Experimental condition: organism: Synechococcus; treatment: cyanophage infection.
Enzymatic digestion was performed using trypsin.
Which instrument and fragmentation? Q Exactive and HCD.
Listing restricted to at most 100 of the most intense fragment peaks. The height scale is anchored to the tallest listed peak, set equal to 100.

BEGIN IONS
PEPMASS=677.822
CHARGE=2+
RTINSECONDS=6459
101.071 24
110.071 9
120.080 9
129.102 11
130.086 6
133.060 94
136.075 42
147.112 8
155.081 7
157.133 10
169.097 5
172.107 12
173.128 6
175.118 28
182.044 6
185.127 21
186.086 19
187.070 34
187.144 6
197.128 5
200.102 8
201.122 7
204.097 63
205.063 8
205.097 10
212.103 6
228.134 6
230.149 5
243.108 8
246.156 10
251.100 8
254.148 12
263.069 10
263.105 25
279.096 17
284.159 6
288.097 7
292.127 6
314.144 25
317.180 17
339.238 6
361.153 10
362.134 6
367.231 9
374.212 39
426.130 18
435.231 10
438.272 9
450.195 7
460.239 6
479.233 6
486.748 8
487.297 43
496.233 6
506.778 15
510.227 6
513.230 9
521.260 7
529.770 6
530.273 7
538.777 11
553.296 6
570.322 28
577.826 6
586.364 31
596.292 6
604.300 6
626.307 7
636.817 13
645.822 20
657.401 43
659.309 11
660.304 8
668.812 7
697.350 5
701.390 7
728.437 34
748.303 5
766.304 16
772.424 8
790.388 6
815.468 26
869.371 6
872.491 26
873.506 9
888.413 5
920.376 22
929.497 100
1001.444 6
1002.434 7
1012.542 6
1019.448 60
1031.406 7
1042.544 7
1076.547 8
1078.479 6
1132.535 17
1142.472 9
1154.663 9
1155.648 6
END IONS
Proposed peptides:
1) YDM[Oxidation]GGSAAVIGAAR (0.50)
2) YDM[Oxidation]GGSAAVLGAAR (0.50)
Observed mass: 1353.629 Da
Explained peaks for the first candidate:
* 175.118 = y1 +R
* 246.156 = y2 +A
* 374.212 = y4 +GA
* 487.297 = y5 +I
* 586.364 = y6 +V
* 657.401 = y7 +A
* 728.437 = y8 +A
* 815.468 = y9 +S
* 872.491 = y10 +G
* 1076.547 = y12 +M[Oxidation]G
* 538.777 = y12^2+
* 596.292 = y13^2+ +D
* 279.096 = b2 +YD
* 426.130 = b3 +M[Oxidation]
* 1012.542 = y12-64
* 506.778 = y12-64^2+
* 529.770 = y12-18^2+
* 362.134 = b3-64
* 251.100 = a2
* 645.822 = precursor-64^2+
* 668.812 = precursor-18^2+
* 200.102 = GAA internal
* 136.075 = immonium Y
* 530.273 = y12-18^2+ 13C